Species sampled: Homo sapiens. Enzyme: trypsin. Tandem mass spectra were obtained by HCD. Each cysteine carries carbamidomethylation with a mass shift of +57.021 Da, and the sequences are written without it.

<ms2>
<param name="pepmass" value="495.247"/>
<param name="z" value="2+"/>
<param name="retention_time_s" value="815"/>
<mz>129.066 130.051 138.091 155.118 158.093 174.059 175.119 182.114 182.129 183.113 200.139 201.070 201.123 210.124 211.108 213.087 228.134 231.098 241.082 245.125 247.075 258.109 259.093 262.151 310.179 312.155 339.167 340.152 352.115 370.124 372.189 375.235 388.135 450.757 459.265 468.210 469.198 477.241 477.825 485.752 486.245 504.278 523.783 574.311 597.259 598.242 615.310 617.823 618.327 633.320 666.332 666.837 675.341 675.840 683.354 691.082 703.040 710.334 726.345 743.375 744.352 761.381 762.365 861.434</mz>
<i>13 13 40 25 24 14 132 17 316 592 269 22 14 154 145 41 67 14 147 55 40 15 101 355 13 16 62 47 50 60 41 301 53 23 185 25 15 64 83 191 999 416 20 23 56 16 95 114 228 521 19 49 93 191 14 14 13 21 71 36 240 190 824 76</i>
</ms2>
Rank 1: QVQ[Deamidated]EEISR - 0.99
Theoretical neutral mass: 988.4825 Da; Cleavages seen: 7 of 7; Observed mass: 988.479 Da
Fragment ions:
m/z 486.245: precursor-H2O 2+
m/z 762.365: y6
m/z 183.113: int. IS-H2O
m/z 633.320: y5
m/z 504.278: y4
m/z 262.151: y2
m/z 375.235: y3
m/z 200.139: a2
m/z 744.352: y6-H2O
m/z 210.124: b2-H2O
m/z 241.082: int. Q[Deamidated]E-H2O
m/z 211.108: b2-NH3
m/z 175.119: y1
m/z 259.093: int. Q[Deamidated]E
m/z 615.310: y5-H2O
m/z 861.434: y7
m/z 228.134: b2
m/z 339.167: b3-H2O
m/z 370.124: int. Q[Deamidated]EE-H2O
m/z 245.125: y2-NH3
m/z 388.135: int. Q[Deamidated]EE
m/z 340.152: b3-NH3
m/z 468.210: b4-H2O
m/z 158.093: y1-NH3
m/z 710.334: b6-H2O
m/z 598.242: b5-NH3
m/z 231.098: int. Q[Deamidated]E-CO
m/z 201.123: int. IS